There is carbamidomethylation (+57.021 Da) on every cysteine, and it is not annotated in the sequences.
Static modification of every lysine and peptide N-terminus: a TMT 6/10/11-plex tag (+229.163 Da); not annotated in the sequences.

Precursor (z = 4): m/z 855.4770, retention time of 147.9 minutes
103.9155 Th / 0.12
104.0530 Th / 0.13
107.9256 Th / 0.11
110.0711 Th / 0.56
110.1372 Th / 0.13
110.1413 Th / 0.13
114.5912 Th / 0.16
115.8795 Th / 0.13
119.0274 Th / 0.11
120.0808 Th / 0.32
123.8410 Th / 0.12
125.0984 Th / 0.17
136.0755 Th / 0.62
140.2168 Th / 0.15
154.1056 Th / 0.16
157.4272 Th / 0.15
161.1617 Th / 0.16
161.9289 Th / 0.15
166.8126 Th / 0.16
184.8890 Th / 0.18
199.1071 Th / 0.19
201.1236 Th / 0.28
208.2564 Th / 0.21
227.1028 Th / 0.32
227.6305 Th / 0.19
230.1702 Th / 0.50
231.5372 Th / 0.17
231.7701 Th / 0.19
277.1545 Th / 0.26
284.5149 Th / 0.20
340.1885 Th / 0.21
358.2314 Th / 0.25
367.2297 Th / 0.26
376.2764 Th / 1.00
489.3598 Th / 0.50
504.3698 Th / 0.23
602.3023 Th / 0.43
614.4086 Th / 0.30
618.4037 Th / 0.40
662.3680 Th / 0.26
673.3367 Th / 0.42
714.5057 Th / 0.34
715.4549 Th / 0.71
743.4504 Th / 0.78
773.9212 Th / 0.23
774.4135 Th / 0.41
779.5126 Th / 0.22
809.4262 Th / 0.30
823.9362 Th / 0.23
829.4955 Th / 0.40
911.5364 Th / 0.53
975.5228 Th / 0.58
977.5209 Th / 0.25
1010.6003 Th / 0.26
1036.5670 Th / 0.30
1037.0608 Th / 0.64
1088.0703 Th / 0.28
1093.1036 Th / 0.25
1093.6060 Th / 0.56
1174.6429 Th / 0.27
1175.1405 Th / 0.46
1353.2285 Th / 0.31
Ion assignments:
y1+ +K 376.2764
y2+ +I 489.3598
y3+ +E 618.4037
y4+ +P 715.4549
y4++ 358.2314
y5+ +N 829.4955
b4+ 614.4086
b5+ +E 743.4504
b7+ +PA 911.5364
b8+ +V 1010.6003
b17++ 1036.5670
b18++ +I 1093.1036
b19++ +Y 1174.6429
int. PEI 340.1885
Imm-Y 136.0755
intact tag 230.1702
b17++ isotope 1037.0608
b18++ isotope 1093.6060
b19++ isotope 1175.1405
Peptide candidates: {"GLLTEPAVNSYLLAERDIYLENPEIK": "90%"}
Modifications: only the fixed ones
Monoisotopic mass: 3417.8801 Da
Mass error: -0.4 ppm
Intensity explained: 47%
Bonds covered: 12 of 25
Residues whose order the peaks leave open: G1-T4, P6-A7, N9-D17, L20-E21

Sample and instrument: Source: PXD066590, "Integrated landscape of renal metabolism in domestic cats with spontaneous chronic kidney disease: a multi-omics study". This one is from Felis catus. Sample details: material: kidney medulla. Proteins were subjected to digestion with trypsin. The data come from Orbitrap Fusion Lumos.